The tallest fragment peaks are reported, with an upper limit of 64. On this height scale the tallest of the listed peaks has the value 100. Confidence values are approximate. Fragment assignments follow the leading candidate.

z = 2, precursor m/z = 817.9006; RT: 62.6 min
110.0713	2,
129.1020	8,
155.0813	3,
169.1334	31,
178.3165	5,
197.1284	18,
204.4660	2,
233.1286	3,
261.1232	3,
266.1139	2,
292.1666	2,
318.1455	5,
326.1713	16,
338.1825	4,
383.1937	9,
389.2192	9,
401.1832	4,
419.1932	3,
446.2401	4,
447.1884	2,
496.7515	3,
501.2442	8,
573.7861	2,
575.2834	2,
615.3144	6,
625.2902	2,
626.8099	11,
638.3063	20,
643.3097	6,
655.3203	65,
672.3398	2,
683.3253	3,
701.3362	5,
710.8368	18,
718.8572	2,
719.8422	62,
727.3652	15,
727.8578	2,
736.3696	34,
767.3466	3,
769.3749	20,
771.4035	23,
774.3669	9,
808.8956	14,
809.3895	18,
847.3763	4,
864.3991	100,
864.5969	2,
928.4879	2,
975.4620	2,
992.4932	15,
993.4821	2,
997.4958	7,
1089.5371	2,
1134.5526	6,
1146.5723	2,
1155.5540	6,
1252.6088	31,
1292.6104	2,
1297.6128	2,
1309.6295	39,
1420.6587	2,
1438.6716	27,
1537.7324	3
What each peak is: H immonium (110.0713); internal GP (155.0813); a2 (169.1334); b2 (197.1284); internal PY-CO (233.1286); internal PY (261.1232); internal YK (292.1666); internal GPY (318.1455); b3 (326.1713); y2 (338.1825); b4 (383.1937); internal PYK (389.2192); internal GPYK (446.2401); internal EGPY (447.1884); y7++ (496.7515); y3 (501.2442); a6 (615.3144); b6-H2O (625.2902); y9++ (626.8099); y4 (638.3063); b6 (643.3097); y10++ (655.3203); internal PEHYR (683.3253); y11-H2O++ (710.8368); b12-NH3++ (718.8572); y11++ (719.8422); b12++ (727.3652); y5 (767.3466); y12++ (769.3749); b7 (771.4035); prec-H2O++ (808.8956); prec-NH3++ (809.3895); y6-NH3 (847.3763); y6 (864.3991); y7-NH3 (975.4620); y7 (992.4932); b9 (997.4958); b10 (1134.5526); y8 (1155.5540); y9 (1252.6088); y10-NH3 (1292.6104); b11 (1297.6128); y10 (1309.6295); y11-H2O (1420.6587); y11 (1438.6716); y12 (1537.7324)
Top candidate: PVEGPYKPEHYRY
Certainty: firm, 99%
Alternatives: -
Error: -1.4 ppm | Share of listed intensity explained: 88% | Bond coverage: 12 of 12 | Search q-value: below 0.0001 | Peptide ends: one end was not made by the enzyme | Order not fixed by the main ion series: none

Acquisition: The study covers Yarrowia lipolytica and Rhodotorula toruloides. Sample conditions: strain: IFO0880; material: cells; method: label-free data-dependent acquisition, Orbitrap Fusion Lumos. Peptides were produced with trypsin as the protease. The fragments were produced by HCD.